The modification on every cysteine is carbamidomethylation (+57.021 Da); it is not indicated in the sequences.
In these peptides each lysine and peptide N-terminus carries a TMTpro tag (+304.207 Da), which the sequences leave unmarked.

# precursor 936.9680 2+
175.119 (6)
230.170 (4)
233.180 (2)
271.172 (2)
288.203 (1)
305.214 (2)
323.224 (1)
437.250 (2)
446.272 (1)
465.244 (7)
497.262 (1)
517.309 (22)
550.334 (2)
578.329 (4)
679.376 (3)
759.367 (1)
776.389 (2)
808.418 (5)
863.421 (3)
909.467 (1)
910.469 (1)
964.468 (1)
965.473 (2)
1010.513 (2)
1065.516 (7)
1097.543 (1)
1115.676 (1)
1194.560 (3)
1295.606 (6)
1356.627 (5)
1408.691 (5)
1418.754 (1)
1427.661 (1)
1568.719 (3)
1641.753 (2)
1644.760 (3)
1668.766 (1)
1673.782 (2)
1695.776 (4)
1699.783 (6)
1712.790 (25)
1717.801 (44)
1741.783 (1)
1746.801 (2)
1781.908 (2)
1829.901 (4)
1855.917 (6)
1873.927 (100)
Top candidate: CLTETTSGSDAASIR
Assignment confidence: very strong, 99%
PTMs: only the fixed ones; Formula: C69[13C]7H130N20[15N]2O30S; Precursor error: -0.3 ppm; Intensity explained: 29%; Protein's organism: Python bivittatus
Fragment assignments:
175.119 → y1
288.203 → y2
446.272 → y4
517.309 → y5
776.389 → y8
863.421 → y9
964.468 → y10
1065.516 → y11
1194.560 → y12
1295.606 → y13
1408.691 → y14
465.244 → b1
578.329 → b2
679.376 → b3
808.418 → b4
909.467 → b5
1010.513 → b6
1097.543 → b7
1356.627 → b10
1427.661 → b11
759.367 → y8-NH3
437.250 → a1
550.334 → a2
305.214 → intact tag

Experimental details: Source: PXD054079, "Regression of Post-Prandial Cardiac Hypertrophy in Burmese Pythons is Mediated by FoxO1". The sample comes from Python bivittatus. enzyme=trypsin. Data acquired on Q Exactive HF-X. The peak lists were processed by MaxQuant, which moves fragments of known charge to their 1+ m/z.